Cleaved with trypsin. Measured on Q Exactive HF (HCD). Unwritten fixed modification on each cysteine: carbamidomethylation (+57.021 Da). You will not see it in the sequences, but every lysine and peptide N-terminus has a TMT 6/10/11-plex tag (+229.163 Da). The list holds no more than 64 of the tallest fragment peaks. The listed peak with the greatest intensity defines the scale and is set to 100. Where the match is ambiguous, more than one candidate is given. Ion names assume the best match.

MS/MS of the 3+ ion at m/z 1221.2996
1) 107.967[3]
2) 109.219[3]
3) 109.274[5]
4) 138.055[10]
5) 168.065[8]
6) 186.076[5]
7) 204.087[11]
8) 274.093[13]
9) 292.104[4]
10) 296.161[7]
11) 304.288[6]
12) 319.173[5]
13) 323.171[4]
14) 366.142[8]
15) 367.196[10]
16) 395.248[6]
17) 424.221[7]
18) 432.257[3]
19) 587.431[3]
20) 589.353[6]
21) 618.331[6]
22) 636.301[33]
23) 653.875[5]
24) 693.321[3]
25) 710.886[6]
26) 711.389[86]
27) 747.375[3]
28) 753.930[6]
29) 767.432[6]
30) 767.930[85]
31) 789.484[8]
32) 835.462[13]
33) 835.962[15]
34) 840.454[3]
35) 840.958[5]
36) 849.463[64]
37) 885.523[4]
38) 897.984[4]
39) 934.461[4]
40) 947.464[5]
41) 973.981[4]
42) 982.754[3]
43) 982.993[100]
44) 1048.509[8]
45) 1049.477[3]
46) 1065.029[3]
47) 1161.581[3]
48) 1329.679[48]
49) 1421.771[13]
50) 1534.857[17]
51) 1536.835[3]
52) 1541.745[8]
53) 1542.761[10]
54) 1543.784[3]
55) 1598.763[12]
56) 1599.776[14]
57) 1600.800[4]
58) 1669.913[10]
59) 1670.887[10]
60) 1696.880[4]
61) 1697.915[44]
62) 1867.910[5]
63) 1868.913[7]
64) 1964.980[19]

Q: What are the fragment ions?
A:
| m/z | ion |
|---|---|
| 319.17 | y3 |
| 432.26 | y4 |
| 618.33 | y5 |
| 747.38 | y6 |
| 947.46 | y8 |
| 1048.51 | y9 |
| 1161.58 | y10 |
| 1329.68 | y12 |
| 1541.75 | y14 |
| 1598.76 | y15 |
| 1867.91 | y18 |
| 934.46 | y18²⁺ |
| 1964.98 | y19 |
| 982.99 | y19²⁺ |
| 587.43 | b1 |
| 789.48 | b3 |
| 395.25 | b3²⁺ |
| 589.35 | b6²⁺ |
| 653.88 | b7²⁺ |
| 1421.77 | b8 |
| 711.39 | b8²⁺ |
| 1534.86 | b9 |
| 767.93 | b9²⁺ |
| 1697.92 | b10 |
| 849.46 | b10²⁺ |
| 897.98 | b11²⁺ |
| 973.98 | y19-H2O²⁺ |
| 840.45 | b10-H2O²⁺ |
| 840.96 | b10-NH3²⁺ |
| 1669.91 | a10 |
| 296.16 | PPT internal |
| 367.20 | PPTA internal |
| 424.22 | PPTAG internal |
| 1542.76 | y14 isotope |
| 1599.78 | y15 isotope |
| 1868.91 | y18 isotope |

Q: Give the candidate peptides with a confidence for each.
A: KSDLFQEDLYPPTAGPDPALTAEEWLSGR (prob. 99%)